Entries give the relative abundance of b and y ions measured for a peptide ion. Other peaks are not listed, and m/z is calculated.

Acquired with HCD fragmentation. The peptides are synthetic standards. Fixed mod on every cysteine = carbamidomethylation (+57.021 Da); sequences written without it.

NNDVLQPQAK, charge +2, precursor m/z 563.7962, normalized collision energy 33
147.11  289 y1
218.15  106 y2
229.09  208 b2
344.12  357 b3
346.21  27 y3
443.19  122 b4
443.26  999 y4
571.32  102 y5
684.40  329 y6
783.47  139 y7
898.50  157 y8

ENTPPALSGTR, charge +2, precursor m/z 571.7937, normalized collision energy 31
175.12  105 y1
244.09  182 b2
345.14  35 b3
351.20  203 y7++
399.73  999 y8++
420.22  146 y4
450.25  58 y9++
533.30  103 y5
539.25  3 b5
604.34  106 y6
610.28  1 b6
701.39  650 y7
798.45  585 y8
899.49  136 y9

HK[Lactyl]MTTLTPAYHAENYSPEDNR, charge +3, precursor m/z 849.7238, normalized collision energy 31
175.12  891 y1
289.16  588 y2
338.18  999 b2
392.70  42 b6++
404.19  140 y3
443.23  230 b7++
469.22  142 b3
491.75  68 b8++
527.27  43 b9++
570.27  107 b4
630.28  370 y5
666.28  518 y11++
671.32  92 b5
677.33  66 b11++
712.85  21 b12++
717.32  282 y6
747.82  94 y12++
777.37  212 b13++
783.33  55 y13++
784.40  79 b6
831.86  486 y14++
834.40  194 b14++
880.38  120 y7
882.38  88 y15++
885.45  185 b7
915.93  190 b15++
938.93  114 y16++
959.44  6 b16++
989.45  45 y17++
994.42  326 y8
1039.97  119 y18++
1053.54  90 b9
1072.49  32 b18++
1105.49  329 y19++
1123.47  290 y9
1194.50  464 y10
1205.55  56 y20++
1216.60  204 b10
1331.56  86 y11
1353.66  18 b11
1494.62  48 y12
1662.71  89 y14
1667.78  21 b14

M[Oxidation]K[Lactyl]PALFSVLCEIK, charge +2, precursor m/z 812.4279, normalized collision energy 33
147.11  352 y1
260.20  195 y2
348.16  999 b2
445.21  91 b3
516.25  177 b4
962.50  109 b8
1108.61  188 y9

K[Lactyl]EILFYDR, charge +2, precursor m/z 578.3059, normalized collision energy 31
175.12  912 y1
290.15  139 y2
330.17  999 b2
357.18  45 y5++
443.25  396 b3
453.21  297 y3
556.33  65 b4
600.28  628 y4
713.36  528 y5
826.45  501 y6
866.47  9 b6
955.49  150 y7

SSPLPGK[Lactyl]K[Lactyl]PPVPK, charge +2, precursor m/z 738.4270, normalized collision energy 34
147.11  41 y1
175.07  17 b2
244.17  423 y2
272.12  146 b3
343.23  10 y3
385.21  61 b4
440.29  25 y4
469.29  13 y7++
482.26  5 b5
497.80  5 y8++
537.34  620 y5
539.28  4 b6
546.33  737 y9++
602.87  21 y10++
651.40  24 y11++
737.46  105 y6
739.40  8 b7
937.57  32 y7
939.51  20 b8
994.59  129 y8
1091.65  999 y9
1204.73  40 y10
1232.69  8 b11
1301.78  27 y11

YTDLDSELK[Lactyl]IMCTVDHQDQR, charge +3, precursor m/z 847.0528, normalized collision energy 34
175.12  999 y1
265.12  181 b2
303.18  435 y2
380.15  205 b3
418.20  106 y3
449.21  92 y7++
608.26  143 b5
683.32  385 y5
998.47  130 y8

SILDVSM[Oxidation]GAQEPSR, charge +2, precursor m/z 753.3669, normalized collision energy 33
175.12  140 y1
201.12  67 b2
262.15  87 y2
314.21  32 b3
528.30  62 b5
615.33  86 b6
744.36  195 y7
819.39  300 b8
890.43  999 b9